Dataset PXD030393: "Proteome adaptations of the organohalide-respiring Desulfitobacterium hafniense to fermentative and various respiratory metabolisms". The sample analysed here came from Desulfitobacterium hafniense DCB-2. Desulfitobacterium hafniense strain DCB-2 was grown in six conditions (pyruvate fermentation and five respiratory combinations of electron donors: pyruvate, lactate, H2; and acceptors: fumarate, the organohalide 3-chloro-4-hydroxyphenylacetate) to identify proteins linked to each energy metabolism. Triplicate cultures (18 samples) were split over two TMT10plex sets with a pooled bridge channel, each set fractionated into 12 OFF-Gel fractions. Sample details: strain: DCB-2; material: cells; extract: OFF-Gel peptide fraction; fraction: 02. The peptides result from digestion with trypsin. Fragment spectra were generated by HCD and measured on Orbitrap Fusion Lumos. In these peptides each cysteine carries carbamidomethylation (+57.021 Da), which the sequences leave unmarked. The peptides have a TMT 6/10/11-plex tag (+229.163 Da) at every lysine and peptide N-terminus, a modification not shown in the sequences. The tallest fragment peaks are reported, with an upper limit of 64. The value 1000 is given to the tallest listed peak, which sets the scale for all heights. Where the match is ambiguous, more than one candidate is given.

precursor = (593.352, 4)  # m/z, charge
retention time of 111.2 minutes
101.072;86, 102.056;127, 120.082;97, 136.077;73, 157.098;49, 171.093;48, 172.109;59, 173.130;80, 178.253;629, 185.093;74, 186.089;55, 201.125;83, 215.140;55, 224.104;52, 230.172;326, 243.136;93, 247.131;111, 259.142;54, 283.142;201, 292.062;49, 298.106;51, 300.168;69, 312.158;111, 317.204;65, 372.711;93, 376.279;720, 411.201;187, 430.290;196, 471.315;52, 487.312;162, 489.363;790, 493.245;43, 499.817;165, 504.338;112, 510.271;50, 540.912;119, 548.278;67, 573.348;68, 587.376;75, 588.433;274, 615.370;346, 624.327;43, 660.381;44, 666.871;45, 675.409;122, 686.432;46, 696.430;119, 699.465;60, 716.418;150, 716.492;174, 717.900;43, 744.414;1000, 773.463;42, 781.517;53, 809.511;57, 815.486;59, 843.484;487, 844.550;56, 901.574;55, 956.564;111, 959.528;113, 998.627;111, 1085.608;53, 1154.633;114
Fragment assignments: 376.279 y1+, 489.363 y2+, 588.433 y3+, 716.492 y4+, 844.550 y5+, 901.574 y6+, 998.627 y7+, 499.817 y7++, 317.204 b1+, 430.290 b2+, 487.312 b3+, 615.370 b4+, 744.414 b5+, 843.484 b6+, 956.564 b7+, 1085.608 b8+, 699.465 y4-NH3+, 1154.633 b9-H2O+, 587.376 a4+, 716.418 a5+, 815.486 a6+, 157.098 internal SP-CO, 173.130 internal SL-CO, 185.093 internal SP, 186.089 internal GQ, 201.125 internal SL, 215.140 internal LE-CO, 243.136 internal LE, 283.142 internal PGQ, 411.201 internal PGQQ, 510.271 internal PGQQV, 101.072 imm(Q), 102.056 imm(E), 230.172 cleaved tag
Putative IDs:
1) SIGQEVLESLSPGQQVIK	0.99
Mods: only the fixed ones | Elemental formula: C99[13C]8H182N24[15N]2O33 | Monoisotopic mass: 2369.3572 Da | Matched intensity: 71% | Cleavages seen: 15 of 17